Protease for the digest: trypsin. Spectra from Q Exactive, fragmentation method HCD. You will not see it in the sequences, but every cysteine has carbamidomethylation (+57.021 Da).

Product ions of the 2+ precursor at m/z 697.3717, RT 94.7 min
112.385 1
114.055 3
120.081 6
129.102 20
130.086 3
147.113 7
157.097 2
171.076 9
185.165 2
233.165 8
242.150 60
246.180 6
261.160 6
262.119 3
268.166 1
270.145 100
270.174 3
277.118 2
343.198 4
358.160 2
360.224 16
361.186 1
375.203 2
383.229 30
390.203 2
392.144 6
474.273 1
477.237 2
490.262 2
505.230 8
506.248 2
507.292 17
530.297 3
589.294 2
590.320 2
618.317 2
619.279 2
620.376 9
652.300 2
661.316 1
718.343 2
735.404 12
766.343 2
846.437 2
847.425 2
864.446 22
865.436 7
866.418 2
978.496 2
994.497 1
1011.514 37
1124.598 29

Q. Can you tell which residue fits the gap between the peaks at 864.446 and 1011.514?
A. With a residue mass of 147.068, phenylalanine (F) matches the gap of 147.068.

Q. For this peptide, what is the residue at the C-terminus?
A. That is lysine (K).

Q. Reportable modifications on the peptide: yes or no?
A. Yes, modified as follows: acetylation on the N-terminus.

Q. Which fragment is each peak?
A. 270.15 b3, 242.15 a3, 1011.51 y8, 383.23 b4, 1124.60 y9, 864.45 y7, 129.10 y1-H2O, 507.29 y4, 360.22 y3, 735.40 y6, 171.08 b2, 620.38 y5, 505.23 LFED internal, 233.17 LF-CO internal, 147.11 y1, 392.14 FED internal, 120.08 F immonium, 246.18 y2, 261.16 LF internal, 343.20 y3-NH3, 262.12 FN internal, 530.30 b5, 130.09 y1-NH3, 114.06 b1, 358.16 EDI internal, 277.12 FE internal, 490.26 y4-NH3, 846.44 y7-H2O, 375.20 IFN internal, 847.43 y7-NH3, 390.20 LFE internal, 157.10 GV internal, 361.19 FNV internal, 474.27 IFNV internal

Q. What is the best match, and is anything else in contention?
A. (+42.01)-AGVLFEDIFNVK [0.99]